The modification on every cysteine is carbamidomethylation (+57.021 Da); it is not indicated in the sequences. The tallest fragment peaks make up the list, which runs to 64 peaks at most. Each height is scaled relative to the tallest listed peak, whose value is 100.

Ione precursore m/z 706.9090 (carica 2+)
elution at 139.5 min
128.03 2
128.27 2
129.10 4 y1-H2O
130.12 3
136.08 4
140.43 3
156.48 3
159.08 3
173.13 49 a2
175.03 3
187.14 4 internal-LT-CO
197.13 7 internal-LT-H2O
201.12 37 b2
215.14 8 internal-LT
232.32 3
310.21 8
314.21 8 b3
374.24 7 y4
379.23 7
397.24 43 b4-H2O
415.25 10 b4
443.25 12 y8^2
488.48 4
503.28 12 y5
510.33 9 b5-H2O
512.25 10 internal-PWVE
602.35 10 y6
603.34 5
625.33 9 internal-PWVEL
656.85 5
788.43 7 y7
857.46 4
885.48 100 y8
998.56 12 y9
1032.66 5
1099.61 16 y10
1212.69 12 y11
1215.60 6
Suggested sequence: SILTIPWVELGGK
Estimated probability: 99%
Chemical formula: C67H109N15O18; Theoretical neutral mass: 1411.8075 Da; Error: -2.9 ppm; Species: Homo sapiens; Neutral mass: 1411.803 Da; Order taken from the database: S1-I2, L10-K13

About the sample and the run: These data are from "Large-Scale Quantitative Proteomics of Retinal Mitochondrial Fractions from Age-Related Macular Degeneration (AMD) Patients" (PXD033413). The sample comes from Homo sapiens. Sample conditions: material: retinal pigment epithelium, organelle-enriched fraction; clinical group: no AMD (Minnesota Grading System stage 1). Proteins were cut into peptides with trypsin. MS used: Orbitrap Fusion Lumos.